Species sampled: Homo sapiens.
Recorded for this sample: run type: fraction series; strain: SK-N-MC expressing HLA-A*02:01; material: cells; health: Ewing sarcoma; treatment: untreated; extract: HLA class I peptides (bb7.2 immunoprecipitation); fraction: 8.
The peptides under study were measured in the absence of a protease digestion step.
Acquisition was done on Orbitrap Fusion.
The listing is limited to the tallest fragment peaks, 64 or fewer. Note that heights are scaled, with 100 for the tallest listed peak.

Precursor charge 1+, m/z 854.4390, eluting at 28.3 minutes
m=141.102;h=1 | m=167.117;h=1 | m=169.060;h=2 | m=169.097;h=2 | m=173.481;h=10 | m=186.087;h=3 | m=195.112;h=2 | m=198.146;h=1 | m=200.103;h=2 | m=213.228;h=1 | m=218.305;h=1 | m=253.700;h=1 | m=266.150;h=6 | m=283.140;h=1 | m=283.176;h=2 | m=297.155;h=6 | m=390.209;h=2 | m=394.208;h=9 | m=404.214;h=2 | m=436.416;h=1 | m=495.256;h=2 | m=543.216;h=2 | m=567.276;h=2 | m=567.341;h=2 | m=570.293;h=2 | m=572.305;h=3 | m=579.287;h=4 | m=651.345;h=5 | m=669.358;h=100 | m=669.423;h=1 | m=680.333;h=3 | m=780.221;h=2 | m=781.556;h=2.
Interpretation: GQPPAQTGV
Confidence: very high, 99%
Monoisotopic mass: 853.4294 Da; Mass error: +2.7 ppm; Matched intensity: 82%; Bonds covered: 5 of 8
Peak labels:
m=141.102;h=1 int. PA-CO | m=167.117;h=1 int. PP-CO | m=169.060;h=2 none | m=169.097;h=2 int. PA | m=173.481;h=10 none | m=186.087;h=3 b2 | m=195.112;h=2 int. PP | m=198.146;h=1 none | m=200.103;h=2 int. AQ | m=213.228;h=1 none | m=218.305;h=1 none | m=253.700;h=1 none | m=266.150;h=6 int. PPA | m=283.140;h=1 b3 | m=283.176;h=2 none | m=297.155;h=6 int. PAQ | m=390.209;h=2 none | m=394.208;h=9 int. QPPA | m=404.214;h=2 y4 | m=436.416;h=1 none | m=495.256;h=2 int. PPAQT | m=543.216;h=2 none | m=567.276;h=2 none | m=567.341;h=2 none | m=570.293;h=2 none | m=572.305;h=3 y6 | m=579.287;h=4 b6 | m=651.345;h=5 y7-H2O | m=669.358;h=100 y7 | m=669.423;h=1 none | m=680.333;h=3 b7 | m=780.221;h=2 none | m=781.556;h=2 none.